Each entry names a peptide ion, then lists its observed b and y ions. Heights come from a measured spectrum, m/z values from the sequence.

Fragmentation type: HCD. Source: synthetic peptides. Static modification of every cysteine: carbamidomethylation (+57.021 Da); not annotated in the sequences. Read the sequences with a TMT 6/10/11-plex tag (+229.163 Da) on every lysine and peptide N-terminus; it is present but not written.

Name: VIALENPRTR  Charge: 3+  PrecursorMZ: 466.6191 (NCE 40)
175.119 320 y1
265.164 180 y4²⁺
276.167 150 y2
322.185 250 y5²⁺
329.239 450 b1
386.707 20 y6²⁺
432.268 10 y3
442.323 579 b2
443.249 50 y7²⁺
478.767 100 y8²⁺
513.360 999 b3
529.320 100 y4
535.309 210 y9²⁺
561.845 20 b8²⁺
612.369 20 b9²⁺
626.444 320 b4
643.363 70 y5
755.486 110 b5
772.406 50 y6
885.490 50 y7
956.527 100 y8
966.582 10 b7
1069.611 40 y9

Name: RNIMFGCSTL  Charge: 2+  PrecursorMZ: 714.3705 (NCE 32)
132.102 90 y1
233.150 330 y2
320.182 80 y3
386.271 90 b1
446.257 160 b5²⁺
474.768 140 b6²⁺
480.212 50 y4
500.314 50 b2
537.234 40 y5
554.783 500 b7²⁺
598.299 669 b8²⁺
613.398 120 b3
648.823 999 b9²⁺
684.302 90 y6
744.439 270 b4
815.343 50 y7
891.507 160 b5
948.529 120 b6
1108.559 90 b7
1195.591 70 b8

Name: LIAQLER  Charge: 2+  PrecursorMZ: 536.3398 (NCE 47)
175.119 999 y1
304.162 80 y2
343.254 629 b1
417.246 60 y3
456.338 490 b2
527.375 460 b3
545.304 30 y4
616.341 80 y5
655.434 280 b4
729.425 90 y6
768.518 20 b5

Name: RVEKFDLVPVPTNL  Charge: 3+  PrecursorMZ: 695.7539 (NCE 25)
132.102 11 y1
246.145 95 y2
347.193 21 y3
444.245 452 y4
614.382 105 b3
617.371 210 b6²⁺
640.366 84 y6
673.913 42 b7²⁺
723.448 389 b8²⁺
771.974 74 b9²⁺
821.508 999 b10²⁺
852.519 21 y8
920.558 147 b12²⁺
977.580 42 b13²⁺